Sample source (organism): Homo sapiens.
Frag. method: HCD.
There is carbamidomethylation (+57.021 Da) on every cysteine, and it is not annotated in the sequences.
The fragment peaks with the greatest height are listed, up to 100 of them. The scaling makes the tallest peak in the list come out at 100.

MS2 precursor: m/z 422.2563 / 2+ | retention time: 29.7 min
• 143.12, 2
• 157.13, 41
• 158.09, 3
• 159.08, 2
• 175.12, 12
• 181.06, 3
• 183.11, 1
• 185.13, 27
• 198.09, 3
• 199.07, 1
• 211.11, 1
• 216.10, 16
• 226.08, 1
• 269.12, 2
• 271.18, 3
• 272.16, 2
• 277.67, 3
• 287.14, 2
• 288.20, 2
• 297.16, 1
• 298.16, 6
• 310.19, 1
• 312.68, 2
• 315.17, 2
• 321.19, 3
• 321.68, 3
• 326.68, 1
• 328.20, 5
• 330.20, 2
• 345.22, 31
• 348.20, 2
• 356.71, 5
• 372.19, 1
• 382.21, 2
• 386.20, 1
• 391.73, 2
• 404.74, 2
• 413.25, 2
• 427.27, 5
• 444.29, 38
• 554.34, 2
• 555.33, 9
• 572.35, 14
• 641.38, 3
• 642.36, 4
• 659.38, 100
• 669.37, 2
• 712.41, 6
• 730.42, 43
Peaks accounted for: [(175.12, "y1 +R"), (288.20, "y2 +L"), (345.22, "y3 +G"), (444.29, "y4 +V"), (572.35, "y5 +Q"), (659.38, "y6 +S"), (330.20, "y6(2+)"), (730.42, "y7 +A"), (185.13, "b2 +LA"), (272.16, "b3 +S"), (158.09, "y1-NH3"), (271.18, "y2-NH3"), (328.20, "y3-NH3"), (427.27, "y4-NH3"), (555.33, "y5-NH3"), (641.38, "y6-H2O"), (642.36, "y6-NH3"), (321.19, "y6-H2O(2+)"), (321.68, "y6-NH3(2+)"), (712.41, "y7-H2O"), (356.71, "y7-H2O(2+)"), (382.21, "b4-H2O"), (157.13, "a2"), (413.25, "precursor-H2O(2+)"), (159.08, "int. AS"), (198.09, "int. SQ-H2O"), (216.10, "int. SQ"), (269.12, "int. ASQ-H2O"), (287.14, "int. ASQ"), (297.16, "int. SQV-H2O"), (315.17, "int. SQV"), (372.19, "int. SQVG"), (386.20, "int. ASQV")]
Likeliest peptide: LASQVGLR (confident)
PTMs: none | Elemental formula: C36H66N12O11 | Calculated mass: 842.4974 Da | Mass error: +0.8 ppm | Intensity explained: 92% | Backbone bonds with an ion: 7 of 7 | Taxon: Homo sapiens | Precursor neutral mass: 842.498 Da | Order not shown by the fragments: none